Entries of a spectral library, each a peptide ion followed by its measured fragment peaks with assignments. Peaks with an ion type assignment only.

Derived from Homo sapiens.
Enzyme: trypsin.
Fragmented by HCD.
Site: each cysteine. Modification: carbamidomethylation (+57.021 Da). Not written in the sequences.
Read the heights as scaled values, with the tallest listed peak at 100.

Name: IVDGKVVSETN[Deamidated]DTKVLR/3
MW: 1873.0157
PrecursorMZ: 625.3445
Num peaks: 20
102.056 28 E immonium
175.119 9 y1
185.165 100 a2
194.138 13 y3 2+
213.160 26 b2
301.151 9 internal DGK
308.710 34 y5 2+
366.225 8 y6 2+
400.219 25 internal VDGK
474.264 25 y8 2+
612.359 9 b6
616.418 28 y5
731.434 10 y6
773.920 23 y14 2+
831.442 24 y15 2+
831.938 28 y15 2+ iso1
846.464 35 y7
880.976 11 y16 2+
947.515 12 y8
1163.591 28 y10
Probability correct: 99%

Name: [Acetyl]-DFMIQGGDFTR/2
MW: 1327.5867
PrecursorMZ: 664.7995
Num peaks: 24
101.071 2 Q immonium
104.053 5 M immonium
120.081 13 F immonium
175.119 10 y1
259.137 2 y2-NH3
263.103 2 internal DF
277.118 86 a2
279.116 2 internal FM
287.102 11 b2-H2O
305.113 100 b2
381.679 2 y7-H2O 2+
408.159 8 a3
418.145 2 b3-H2O
423.236 17 y3
436.153 19 b3
538.259 1 y4
595.284 6 y5
652.304 45 y6
762.346 10 y7-H2O
763.340 23 y7-NH3
780.362 53 y7
893.446 51 y8
1007.459 1 y9-NH3
1024.492 15 y9
Probability correct: 99%

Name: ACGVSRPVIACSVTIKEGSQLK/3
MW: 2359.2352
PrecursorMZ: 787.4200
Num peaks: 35
101.071 17 Q immonium
112.087 8 R-NH3 immonium
129.103 100 y1-H2O
130.087 36 y1-NH3
133.043 28 C(cam) immonium
147.113 43 y1
169.133 8 internal PV-CO
187.072 20 internal EG
197.129 14 internal PV
204.080 13 a2
232.076 40 b2
260.197 20 y2
273.119 18 internal GSQ
289.096 21 b3
386.201 24 internal GSQL
395.226 14 y7 2+
470.756 15 b9 2+
532.311 29 y5
603.304 16 a6
631.297 20 b6
643.340 40 y6-H2O
661.352 59 y6
789.447 66 y7
827.416 35 b8
902.529 36 y8
912.502 24 a9
940.499 53 b9
983.540 16 a10
994.514 22 b10-NH3
1003.586 46 y9
1011.537 54 b10
1065.086 17 y20 2+
1102.650 15 y10
1171.572 8 b11
1189.670 16 y11
Probability correct: 99%